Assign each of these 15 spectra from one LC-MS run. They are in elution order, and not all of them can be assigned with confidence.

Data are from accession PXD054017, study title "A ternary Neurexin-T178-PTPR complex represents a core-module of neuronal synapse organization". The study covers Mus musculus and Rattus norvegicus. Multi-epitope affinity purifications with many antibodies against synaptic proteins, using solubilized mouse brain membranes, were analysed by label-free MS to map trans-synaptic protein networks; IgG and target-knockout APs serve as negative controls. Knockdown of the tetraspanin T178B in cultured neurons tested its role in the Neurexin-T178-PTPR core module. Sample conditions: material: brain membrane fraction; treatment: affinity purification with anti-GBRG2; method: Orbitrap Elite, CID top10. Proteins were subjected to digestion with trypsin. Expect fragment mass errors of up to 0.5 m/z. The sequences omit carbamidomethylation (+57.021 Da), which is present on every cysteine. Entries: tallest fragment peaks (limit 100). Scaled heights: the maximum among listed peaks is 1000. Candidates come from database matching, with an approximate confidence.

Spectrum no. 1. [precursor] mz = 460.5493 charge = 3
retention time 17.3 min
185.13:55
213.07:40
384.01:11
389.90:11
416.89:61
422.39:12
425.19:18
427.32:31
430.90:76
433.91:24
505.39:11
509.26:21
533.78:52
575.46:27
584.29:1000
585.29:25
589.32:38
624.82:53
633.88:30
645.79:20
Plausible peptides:
- LVTGDRN(deam)NSSCR - low, 50%
- LVTGDRNN(deam)SSCR - low, 45%
Peak annotations, assuming the first: 584.29: y10^2, 185.13: a2, 624.82: y11-H2O^2, 533.78: y9^2, 213.07: b2, 427.32: b8-H2O^2, 633.88: y11^2, 575.46: y10-H2O^2, 509.26: y4

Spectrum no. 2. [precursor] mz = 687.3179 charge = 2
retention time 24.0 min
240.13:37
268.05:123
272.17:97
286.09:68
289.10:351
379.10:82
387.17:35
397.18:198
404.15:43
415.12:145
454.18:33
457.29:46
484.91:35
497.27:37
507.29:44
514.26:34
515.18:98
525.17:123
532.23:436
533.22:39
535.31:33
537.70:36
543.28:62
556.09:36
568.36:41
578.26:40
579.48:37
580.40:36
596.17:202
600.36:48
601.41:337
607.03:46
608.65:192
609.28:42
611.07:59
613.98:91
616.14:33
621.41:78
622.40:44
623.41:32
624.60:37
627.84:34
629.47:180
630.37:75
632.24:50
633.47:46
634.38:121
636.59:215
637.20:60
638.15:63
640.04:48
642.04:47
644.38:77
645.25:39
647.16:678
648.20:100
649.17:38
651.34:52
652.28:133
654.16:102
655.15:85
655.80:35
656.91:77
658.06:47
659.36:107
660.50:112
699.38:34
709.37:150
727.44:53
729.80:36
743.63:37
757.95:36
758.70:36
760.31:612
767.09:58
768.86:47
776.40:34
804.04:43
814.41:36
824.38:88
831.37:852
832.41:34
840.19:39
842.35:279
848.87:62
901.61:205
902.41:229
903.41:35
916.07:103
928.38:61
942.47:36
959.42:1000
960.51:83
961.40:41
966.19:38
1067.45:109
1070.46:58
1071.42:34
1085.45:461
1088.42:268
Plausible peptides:
- (fo)-EKEGAALDQDNR - moderate, 80%
- EK(fo)EGAALDQDNR - very low, 5%
Peak annotations, assuming the first: 959.42: y9, 831.37: y7, 647.16: y5, 760.31: y6, 1085.45: b10, 532.23: y4, 289.10: y2, 842.35: b8, 1088.42: y10, 902.41: y8, 596.17: b6-H2O, 397.18: b3-H2O, 709.37: b7-H2O, 415.12: b3, 525.17: b5-H2O, 268.05: b2-H2O, 1067.45: b10-H2O, 648.20: y5+i, 515.18: a5 or y4-NH3, 272.17: y2-NH3, 824.38: b8-H2O, 960.51: y9+i, 286.09: b2, 543.28: b5, 1070.46: y10-H2O, 727.44: b7, 404.15: y3, 533.22: y4+i, 903.41: y8+i, 832.41: y7+i, 699.38: a7, 454.18: b4-H2O

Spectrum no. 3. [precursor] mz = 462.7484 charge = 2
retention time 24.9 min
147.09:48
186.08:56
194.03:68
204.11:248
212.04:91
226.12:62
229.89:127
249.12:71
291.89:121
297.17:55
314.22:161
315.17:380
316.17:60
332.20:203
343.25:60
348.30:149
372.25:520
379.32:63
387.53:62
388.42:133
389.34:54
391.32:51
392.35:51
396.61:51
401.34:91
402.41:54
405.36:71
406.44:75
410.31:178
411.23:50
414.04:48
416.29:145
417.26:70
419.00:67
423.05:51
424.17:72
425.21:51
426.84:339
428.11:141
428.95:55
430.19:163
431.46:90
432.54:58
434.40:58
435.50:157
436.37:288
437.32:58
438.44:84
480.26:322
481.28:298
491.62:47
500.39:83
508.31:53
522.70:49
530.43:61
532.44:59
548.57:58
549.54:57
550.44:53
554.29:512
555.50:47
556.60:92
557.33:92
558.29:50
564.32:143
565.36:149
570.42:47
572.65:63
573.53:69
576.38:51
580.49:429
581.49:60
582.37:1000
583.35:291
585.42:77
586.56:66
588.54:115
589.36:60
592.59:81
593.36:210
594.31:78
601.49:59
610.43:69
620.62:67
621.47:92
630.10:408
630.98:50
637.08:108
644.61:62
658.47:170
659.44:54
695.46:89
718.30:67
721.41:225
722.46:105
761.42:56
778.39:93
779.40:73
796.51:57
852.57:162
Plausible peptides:
- (fo)-SNIHLQGK - moderate, 75%
- S(fo)NIHLQGK - very low, 15%
Peak annotations, assuming the first: 582.37: y5, 315.17: a3, 480.26: b4, 583.35: y5+i, 204.11: y2, 721.41: b6, 593.36: b5, 332.20: y3, 314.22: y3-H2O, 348.30: y6^2, 565.36: y5-NH3 or a5, 291.89: y5^2, 722.46: b6+i, 778.39: b7, 212.04: b2-H2O, 695.46: y6, 594.31: b5+i, 343.25: b3, 761.42: b7-NH3, 576.38: b5-NH3, 147.09: y1

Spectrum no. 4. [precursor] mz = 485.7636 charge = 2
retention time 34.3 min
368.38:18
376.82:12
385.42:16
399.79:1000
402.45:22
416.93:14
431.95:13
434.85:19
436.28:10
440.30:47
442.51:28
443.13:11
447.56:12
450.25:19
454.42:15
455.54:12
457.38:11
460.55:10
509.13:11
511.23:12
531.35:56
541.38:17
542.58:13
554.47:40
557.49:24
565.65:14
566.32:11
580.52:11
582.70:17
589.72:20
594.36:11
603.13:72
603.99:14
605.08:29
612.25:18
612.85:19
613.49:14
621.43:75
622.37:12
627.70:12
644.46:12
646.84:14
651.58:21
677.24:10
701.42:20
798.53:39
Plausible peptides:
- GDPGLAT(fo)IAK - moderate, 70%
- GDPGLATIAK(fo) - very low, 5%
Peak annotations, assuming the first: 399.79: y8^2, 531.35: y5, 440.30: b5, 798.53: y8, 701.42: y7

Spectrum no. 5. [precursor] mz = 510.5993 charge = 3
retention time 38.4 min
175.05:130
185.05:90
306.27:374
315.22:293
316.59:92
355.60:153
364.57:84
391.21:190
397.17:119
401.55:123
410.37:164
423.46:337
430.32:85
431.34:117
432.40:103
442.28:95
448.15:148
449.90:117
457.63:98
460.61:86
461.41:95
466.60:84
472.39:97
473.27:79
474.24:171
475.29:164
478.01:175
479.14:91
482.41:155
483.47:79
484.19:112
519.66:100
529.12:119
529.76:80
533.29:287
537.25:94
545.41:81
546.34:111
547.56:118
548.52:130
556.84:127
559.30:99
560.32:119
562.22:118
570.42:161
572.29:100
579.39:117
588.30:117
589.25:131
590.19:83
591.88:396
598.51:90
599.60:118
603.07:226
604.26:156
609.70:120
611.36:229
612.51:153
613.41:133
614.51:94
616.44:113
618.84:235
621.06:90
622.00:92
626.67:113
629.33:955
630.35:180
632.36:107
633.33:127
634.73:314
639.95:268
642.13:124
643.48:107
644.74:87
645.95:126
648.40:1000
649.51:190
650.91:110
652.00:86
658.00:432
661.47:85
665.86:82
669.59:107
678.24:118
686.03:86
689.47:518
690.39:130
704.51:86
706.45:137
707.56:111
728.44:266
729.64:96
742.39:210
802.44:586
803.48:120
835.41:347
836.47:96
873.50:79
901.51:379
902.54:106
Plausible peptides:
- (fo)-RFSNVGLVHTSER - moderate, 65%
- RFS(fo)NVGLVHTSER - very low, 15%
Peak annotations, assuming the first: 629.33: y5, 802.44: b7, 689.47: b6, 901.51: b8, 315.22: b2-NH3 or y5^2, 533.29: b4, 728.44: y6, 611.36: y5-H2O, 391.21: y3, 630.35: y5+i, 474.24: y4-H2O, 570.42: b10^2, 690.39: b6+i, 175.05: y1, 803.48: b7+i, 449.90: y8^2, 632.36: b5, 902.54: b8+i, 185.05: b1, 873.50: a8

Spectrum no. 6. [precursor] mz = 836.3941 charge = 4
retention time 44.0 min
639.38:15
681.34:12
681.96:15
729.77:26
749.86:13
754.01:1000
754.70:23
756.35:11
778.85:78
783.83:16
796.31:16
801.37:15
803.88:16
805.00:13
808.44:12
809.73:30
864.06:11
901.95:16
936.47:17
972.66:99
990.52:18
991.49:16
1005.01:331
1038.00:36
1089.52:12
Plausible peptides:
- TEVPPDDEPAYCPRPVYQYKPYQSSQAR at M+1 - moderate, 70%
Peak annotations: 1005.01: y25^3, 972.66: y24^3, 1038.00: y26^3, 809.73: y13^2

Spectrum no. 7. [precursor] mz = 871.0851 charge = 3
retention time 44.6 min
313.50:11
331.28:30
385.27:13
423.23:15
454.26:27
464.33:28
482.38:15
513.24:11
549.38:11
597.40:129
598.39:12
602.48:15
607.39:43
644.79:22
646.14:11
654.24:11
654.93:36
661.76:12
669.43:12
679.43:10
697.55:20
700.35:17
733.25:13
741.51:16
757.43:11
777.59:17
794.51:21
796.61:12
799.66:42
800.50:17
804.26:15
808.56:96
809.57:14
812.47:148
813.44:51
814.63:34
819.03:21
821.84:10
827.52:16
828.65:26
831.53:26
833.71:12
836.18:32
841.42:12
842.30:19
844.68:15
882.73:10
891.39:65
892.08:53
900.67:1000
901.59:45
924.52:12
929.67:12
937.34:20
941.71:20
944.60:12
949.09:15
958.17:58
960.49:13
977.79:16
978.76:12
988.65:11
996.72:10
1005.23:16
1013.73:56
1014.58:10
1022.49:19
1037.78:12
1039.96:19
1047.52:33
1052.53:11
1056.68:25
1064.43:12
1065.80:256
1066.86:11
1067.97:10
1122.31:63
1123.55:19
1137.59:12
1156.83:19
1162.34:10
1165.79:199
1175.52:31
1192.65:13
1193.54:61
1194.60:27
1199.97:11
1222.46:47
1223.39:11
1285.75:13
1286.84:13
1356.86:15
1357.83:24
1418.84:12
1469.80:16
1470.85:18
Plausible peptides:
- APISLSQDPSPPLN(deam)GSTTSCGPDRR - low, 40%
Peak annotations: 900.67: y17^2, 1065.80: y20^2, 1165.79: y22^2, 812.47: b8, 597.40: y11^2, 808.56: y15^2, 1122.31: y21^2, 1193.54: y11, 958.17: y18^2, 813.44: b8+i, 1222.46: y23^2, 654.93: y12^2, 1175.52: y11-H2O, 331.28: y2, 464.33: b5-H2O, 1194.60: y11+i, 1056.68: y20-H2O^2, 794.51: b8-H2O

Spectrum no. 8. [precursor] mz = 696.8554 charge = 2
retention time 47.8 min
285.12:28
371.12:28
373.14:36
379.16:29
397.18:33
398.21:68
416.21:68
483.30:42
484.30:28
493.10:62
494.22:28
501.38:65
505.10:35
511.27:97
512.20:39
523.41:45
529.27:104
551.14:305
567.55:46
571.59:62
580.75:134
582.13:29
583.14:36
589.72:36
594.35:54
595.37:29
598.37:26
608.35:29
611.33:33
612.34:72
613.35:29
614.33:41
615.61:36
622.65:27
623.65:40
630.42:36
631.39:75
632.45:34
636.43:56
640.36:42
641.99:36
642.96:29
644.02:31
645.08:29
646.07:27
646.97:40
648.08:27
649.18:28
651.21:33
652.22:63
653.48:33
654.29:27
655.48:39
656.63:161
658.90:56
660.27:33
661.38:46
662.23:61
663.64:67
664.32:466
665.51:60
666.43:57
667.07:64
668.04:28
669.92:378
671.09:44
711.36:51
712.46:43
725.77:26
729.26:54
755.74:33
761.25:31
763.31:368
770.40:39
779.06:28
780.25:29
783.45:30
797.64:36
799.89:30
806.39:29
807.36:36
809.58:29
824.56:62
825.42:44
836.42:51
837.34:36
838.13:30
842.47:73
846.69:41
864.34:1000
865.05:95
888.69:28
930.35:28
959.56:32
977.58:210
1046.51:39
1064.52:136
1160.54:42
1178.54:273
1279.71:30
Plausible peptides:
- ITNSLTVLCS(fo)EK - high, 90%
Precursor error: -0.3 ppm
Peak annotations: 864.34: y7, 664.32: y5, 763.31: y6, 551.14: y4, 1178.54: y10, 977.58: y8, 1064.52: y9, 580.75: y10-H2O^2, 529.27: b5, 511.27: b5-H2O, 842.47: b8, 612.34: b6-H2O, 398.21: b4-H2O, 416.21: b4, 824.56: b8-H2O, 665.51: y5+i, 711.36: b7-H2O, 1160.54: y10-H2O, 1046.51: y9-H2O, 630.42: b6, 959.56: y8-H2O

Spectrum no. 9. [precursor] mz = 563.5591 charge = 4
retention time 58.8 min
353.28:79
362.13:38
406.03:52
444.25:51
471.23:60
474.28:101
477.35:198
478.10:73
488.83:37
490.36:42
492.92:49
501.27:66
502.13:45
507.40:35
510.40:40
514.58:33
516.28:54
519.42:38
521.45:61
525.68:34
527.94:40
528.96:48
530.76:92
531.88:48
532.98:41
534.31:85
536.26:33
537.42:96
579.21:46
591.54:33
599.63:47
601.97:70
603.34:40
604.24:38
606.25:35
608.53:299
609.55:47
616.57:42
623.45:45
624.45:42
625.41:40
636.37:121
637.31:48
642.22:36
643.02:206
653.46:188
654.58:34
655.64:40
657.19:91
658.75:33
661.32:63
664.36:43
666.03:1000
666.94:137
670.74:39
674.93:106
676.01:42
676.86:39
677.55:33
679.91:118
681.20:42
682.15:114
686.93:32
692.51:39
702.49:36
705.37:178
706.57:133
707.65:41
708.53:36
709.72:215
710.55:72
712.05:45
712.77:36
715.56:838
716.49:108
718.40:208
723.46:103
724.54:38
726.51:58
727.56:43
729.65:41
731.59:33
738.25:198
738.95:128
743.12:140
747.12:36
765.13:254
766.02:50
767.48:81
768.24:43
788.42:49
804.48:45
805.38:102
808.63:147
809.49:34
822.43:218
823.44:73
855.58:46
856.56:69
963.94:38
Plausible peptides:
- (fo)-VPTPNVSVVDLTCRLEKPAK - high, 85%
Precursor error: +1.4 ppm
Peak annotations: 666.03: y11^2, 715.56: y12^2, 608.53: y10^2, 765.13: y13^2, 822.43: b8, 643.02: y17^3, 705.37: b7-H2O, 808.63: y14^2, 636.37: b6, 723.46: b7, 805.38: b8-NH3, 537.42: b5, 823.44: b8+i, 637.31: b6+i, 724.54: b7+i

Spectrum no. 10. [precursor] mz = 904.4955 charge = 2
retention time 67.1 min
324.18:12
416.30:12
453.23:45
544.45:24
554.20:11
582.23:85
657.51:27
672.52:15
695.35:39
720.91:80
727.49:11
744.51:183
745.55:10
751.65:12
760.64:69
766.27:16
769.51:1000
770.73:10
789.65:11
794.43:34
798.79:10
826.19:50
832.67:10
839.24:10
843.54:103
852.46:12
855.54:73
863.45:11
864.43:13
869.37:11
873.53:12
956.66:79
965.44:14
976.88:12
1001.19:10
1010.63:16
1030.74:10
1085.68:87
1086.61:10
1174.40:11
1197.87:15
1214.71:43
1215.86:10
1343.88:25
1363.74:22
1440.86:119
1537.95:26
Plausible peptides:
- (fo)-ELPPEEELVSLQLKR - high, 90%
Precursor error: +2.1 ppm
Peak annotations: 769.51: y13^2, 744.51: y6, 1440.86: y12, 843.54: y7, 1085.68: y9, 720.91: y12^2, 956.66: y8, 760.64: y13-H2O^2, 826.19: y14^2, 1214.71: y10, 695.35: a6, 657.51: y5, 1537.95: y13, 1343.88: y11, 544.45: y4, 965.44: b8, 416.30: y3, 1086.61: y9+i, 745.55: y6+i, 1215.86: y10+i

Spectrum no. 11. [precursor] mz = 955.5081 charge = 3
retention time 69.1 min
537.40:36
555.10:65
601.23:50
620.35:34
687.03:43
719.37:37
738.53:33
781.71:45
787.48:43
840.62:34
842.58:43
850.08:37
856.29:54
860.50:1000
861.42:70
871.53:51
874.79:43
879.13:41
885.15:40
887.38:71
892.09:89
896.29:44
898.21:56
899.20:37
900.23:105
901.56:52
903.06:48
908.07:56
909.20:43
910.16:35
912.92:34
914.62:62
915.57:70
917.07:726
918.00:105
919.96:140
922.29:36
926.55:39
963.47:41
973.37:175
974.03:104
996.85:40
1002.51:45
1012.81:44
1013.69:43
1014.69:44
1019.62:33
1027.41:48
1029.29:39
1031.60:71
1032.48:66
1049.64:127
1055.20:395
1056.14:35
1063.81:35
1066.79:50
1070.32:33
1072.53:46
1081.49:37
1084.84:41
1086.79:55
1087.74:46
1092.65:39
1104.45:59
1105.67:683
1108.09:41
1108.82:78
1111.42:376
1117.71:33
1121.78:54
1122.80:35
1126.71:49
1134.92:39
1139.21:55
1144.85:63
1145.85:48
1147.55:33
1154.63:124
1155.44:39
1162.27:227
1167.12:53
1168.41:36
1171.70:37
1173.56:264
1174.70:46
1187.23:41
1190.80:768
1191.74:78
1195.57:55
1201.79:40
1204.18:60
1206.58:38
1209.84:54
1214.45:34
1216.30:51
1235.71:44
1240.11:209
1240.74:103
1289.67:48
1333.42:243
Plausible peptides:
- VVSVVGITYLLPQEEQPLCHPTVER at M+1 - very high, 99%
Peak annotations: 860.50: y14^2, 1190.80: y20^2, 917.07: y15^2, 1105.67: y18^2, 1055.20: y17^2, 1333.42: y23^2, 1162.27: y19^2, 1240.11: y21^2, 973.37: y16^2, 1031.60: b10, 1144.85: b11, 1145.85: b11+i

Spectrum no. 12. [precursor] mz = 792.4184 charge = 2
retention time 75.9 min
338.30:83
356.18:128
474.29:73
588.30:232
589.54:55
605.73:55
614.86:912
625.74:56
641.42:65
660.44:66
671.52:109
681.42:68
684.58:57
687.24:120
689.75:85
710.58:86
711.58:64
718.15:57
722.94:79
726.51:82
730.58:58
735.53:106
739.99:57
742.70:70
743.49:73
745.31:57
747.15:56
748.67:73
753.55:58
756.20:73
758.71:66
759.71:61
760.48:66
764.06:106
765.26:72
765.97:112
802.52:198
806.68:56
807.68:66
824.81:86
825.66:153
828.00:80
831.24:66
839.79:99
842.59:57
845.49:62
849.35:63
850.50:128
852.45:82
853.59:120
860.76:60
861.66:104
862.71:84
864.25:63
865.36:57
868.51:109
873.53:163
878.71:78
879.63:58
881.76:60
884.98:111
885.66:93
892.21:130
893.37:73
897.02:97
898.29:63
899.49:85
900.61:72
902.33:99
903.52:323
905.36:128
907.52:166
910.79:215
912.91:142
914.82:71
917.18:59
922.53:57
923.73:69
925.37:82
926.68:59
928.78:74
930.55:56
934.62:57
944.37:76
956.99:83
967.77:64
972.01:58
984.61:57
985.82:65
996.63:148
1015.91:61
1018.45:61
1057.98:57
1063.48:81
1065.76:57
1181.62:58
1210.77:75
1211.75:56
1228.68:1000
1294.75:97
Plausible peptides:
- (fo)-ITIPDLTDVNAIDR - moderate, 70%
- IT(fo)IPDLTDVNAIDR - very low, 20%
Peak annotations, assuming the first: 1228.68: y11, 614.86: y11^2, 903.52: y8, 588.30: y5, 802.52: y7, 996.63: b9, 356.18: b3, 687.24: y6, 671.52: y12^2, 1294.75: b12, 338.30: b3-H2O, 474.29: y4, 681.42: b6, 1181.62: b11

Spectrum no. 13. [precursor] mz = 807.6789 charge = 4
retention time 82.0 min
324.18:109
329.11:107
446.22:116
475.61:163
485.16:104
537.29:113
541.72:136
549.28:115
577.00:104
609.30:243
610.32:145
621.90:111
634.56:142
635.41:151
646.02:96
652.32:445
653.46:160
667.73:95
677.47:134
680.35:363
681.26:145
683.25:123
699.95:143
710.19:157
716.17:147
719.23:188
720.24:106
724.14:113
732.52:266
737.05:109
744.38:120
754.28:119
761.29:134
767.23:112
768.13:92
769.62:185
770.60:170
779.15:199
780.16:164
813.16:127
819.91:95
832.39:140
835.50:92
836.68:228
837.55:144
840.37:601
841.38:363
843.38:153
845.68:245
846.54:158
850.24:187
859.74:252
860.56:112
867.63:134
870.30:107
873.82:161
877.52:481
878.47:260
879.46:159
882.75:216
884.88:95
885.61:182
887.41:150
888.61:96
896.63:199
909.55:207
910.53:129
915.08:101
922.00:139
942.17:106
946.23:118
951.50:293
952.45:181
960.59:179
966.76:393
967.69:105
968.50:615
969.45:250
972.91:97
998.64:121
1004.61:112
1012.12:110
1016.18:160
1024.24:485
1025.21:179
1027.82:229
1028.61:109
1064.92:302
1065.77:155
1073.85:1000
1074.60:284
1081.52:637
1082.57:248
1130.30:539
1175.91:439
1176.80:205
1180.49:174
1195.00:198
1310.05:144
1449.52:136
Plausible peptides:
- KTVPPEPGAPVDFQLLTQQVIQCAYDIAK at M+1 - high, 95%
Peak annotations: 1073.85: b20^2, 1081.52: y9, 968.50: y8, 840.37: y7, 1130.30: b21^2, 1024.24: b19^2, 877.52: b9, 652.32: b6, 1175.91: y20^2, 841.38: y7+i, 680.35: y6, 732.52: b14^2, 878.47: b9+i, 969.45: y8+i, 1082.57: y9+i, 845.68: b16^2, 609.30: y5, 882.75: y15^2, 1180.49: y10, 653.46: b6+i, 681.26: y6+i, 446.22: y4, 537.29: b11^2, 329.11: b3

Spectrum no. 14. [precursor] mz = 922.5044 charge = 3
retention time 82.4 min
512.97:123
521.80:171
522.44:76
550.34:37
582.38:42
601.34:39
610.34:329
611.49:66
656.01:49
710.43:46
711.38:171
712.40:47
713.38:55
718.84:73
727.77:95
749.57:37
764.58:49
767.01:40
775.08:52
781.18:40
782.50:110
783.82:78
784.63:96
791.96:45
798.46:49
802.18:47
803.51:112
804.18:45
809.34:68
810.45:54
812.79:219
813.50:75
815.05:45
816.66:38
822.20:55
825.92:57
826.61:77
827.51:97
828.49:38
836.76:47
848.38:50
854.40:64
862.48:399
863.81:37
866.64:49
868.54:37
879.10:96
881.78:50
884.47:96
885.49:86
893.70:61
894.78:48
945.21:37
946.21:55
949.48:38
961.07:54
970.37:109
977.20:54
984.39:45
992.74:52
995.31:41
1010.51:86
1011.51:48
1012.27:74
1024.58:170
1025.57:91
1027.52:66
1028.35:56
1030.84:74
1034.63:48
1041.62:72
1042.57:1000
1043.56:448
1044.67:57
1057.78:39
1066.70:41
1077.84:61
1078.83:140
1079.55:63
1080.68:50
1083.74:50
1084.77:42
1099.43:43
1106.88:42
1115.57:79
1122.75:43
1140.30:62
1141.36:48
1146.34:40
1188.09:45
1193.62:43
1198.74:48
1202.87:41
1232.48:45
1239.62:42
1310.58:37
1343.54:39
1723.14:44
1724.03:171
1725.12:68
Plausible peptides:
- ELNNEILGPVVQ(deam)FLGVPYATPPLGAR - very low, 35%
- ELNN(deam)EILGPVVQFLGVPYATPPLGAR - very low, 25%
- ELN(deam)NEILGPVVQFLGVPYATPPLGAR - very low, 25%
Peak annotations, assuming the first: 1042.57: y10, 1043.56: y10+i, 862.48: b16^2, 610.34: y6, 812.79: b15^2, 521.80: y10^2, 711.38: y7, 1724.03: b16, 1024.58: y10-H2O, 1078.83: b20^2, 782.50: y8, 970.37: y19^2, 784.63: b14^2, 884.47: y17-H2O^2, 727.77: b13^2, 1725.12: b16+i, 611.49: y6+i, 1079.55: b10, 893.70: y17^2, 713.38: b6, 1083.74: y21^2, 1080.68: b10+i, 1198.74: y12, 712.40: y7+i

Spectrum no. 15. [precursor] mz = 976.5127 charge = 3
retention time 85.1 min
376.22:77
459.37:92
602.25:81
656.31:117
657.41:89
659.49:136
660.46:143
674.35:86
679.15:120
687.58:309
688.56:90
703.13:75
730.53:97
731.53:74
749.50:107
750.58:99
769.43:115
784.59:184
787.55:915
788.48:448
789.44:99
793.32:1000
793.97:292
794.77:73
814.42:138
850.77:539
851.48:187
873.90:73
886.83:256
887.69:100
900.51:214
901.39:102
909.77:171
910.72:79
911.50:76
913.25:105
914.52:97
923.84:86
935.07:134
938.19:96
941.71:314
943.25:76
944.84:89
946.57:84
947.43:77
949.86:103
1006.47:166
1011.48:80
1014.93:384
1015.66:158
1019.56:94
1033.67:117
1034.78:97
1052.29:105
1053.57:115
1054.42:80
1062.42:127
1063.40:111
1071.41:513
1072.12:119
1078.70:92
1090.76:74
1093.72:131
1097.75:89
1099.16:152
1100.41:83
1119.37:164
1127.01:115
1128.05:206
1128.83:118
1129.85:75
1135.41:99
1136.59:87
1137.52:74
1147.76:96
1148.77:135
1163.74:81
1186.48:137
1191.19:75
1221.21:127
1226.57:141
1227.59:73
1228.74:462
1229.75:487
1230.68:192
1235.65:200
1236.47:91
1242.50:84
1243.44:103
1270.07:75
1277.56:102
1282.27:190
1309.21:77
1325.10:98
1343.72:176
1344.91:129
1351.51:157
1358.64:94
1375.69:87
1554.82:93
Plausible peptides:
- (fo)-LLGFGSALLDNVDPNPENFVGAGIIQTK - moderate, 70%
- LLGFGS(fo)ALLDNVDPNPENFVGAGIIQTK - very low, 10%
Peak annotations, assuming the first: 793.32: y15^2, 787.55: y8 or b8, 850.77: y16^2, 1071.41: y20^2 or b20^2, 1228.74: b12, 1014.93: y19^2, 687.58: y13^2, 1343.72: b13, 1015.66: b10, 659.49: y6, 1344.91: b13+i, 1033.67: y10, 1135.41: b22^2, 1034.78: y10+i, 730.53: y7, 1147.76: y11, 1554.82: b15, 459.37: b4, 674.35: b7, 376.22: y3, 1090.76: b21-H2O^2